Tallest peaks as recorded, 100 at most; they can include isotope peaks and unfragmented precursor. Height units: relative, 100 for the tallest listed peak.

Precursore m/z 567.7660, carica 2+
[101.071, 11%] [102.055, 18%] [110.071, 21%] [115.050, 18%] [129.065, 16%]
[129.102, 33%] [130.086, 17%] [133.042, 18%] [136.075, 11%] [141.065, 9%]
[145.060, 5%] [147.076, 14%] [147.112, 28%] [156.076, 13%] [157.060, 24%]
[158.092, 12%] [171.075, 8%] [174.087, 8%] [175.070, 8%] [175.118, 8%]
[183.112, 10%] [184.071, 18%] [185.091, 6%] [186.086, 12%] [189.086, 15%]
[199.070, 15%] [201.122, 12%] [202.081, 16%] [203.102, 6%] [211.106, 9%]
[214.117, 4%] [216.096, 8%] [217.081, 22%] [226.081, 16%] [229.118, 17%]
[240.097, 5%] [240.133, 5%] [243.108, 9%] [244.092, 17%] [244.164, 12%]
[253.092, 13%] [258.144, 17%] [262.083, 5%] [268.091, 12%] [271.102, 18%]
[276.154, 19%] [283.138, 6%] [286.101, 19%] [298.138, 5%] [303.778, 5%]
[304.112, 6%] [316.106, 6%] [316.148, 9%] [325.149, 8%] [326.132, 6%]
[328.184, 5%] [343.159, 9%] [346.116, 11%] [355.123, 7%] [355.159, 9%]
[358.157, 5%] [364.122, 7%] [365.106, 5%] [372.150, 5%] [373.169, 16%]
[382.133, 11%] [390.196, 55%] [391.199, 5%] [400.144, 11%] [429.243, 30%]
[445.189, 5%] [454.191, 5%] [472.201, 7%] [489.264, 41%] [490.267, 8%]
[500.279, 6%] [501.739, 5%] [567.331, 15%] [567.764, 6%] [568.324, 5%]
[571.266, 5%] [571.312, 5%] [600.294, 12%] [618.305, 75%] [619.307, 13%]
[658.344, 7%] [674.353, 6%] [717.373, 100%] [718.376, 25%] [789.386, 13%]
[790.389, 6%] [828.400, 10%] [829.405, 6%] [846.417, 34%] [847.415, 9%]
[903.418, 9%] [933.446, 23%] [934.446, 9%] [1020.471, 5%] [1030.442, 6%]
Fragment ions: y1 +K (147.112); y2 +E (276.154); y3 +N (390.196); y4 +V (489.264); y5 +E (618.305); y6 +V (717.373); y7 +E (846.417); y8 +S (933.446); y9 +S (1020.471); b2 +GG (115.050); b3 +S (202.081); y1-H2O (129.102); y1-NH3 (130.086); y2-H2O (258.144); y3-NH3 (373.169); y5-H2O (600.294); y7-H2O (828.400); y9-H2O^2 (501.739); b3-H2O (184.071); b4-H2O (271.102); b5-H2O (400.144); a3 (174.087); parent^2 (567.764); internal GS (145.060); internal SS-CO (147.076); internal SS-H2O (157.060); internal SS (175.070); internal SE-CO (189.086); internal SE-H2O (199.070); internal EV-CO (201.122); internal EV-H2O (211.106); internal VN (214.117); internal NE-CO (216.096); internal SE (217.081); internal NE-H2O (226.081); internal EV (229.118); internal NE (244.092); internal SSE-H2O (286.101); internal SEV-H2O (298.138); internal SSE (304.112); internal SEV (316.148); internal EVN-H2O (325.149); internal VEV (328.184); internal EVN (343.159); internal EVE (358.157); internal SEVE (445.189); internal EVNE (472.201); immonium E (102.055); y3+i (391.199); y4+i (490.267); y5+i (619.307); y6+i (718.376); y7-H2O+i (829.405); y7+i (847.415); y8+i (934.446)
Call: GGSSEVEVNEK (confidence 99%)
PTMs: none; Theoretical neutral mass: 1133.5200 Da; Precursor error: -2.3 ppm; Backbone bonds with an ion: 9 of 10; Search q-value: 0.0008; Measured neutral mass: 1133.517 Da; Termini: one end was not made by the enzyme; Order taken from the database: none

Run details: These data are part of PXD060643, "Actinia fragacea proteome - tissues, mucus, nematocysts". The biological material was derived from Actinia fragacea. Recorded for this sample: extract: SDT buffer protein extract, trypsin digest. Protein digestion was performed with trypsin. Acquisition details: instrument Q Exactive HF, fragmentation HCD.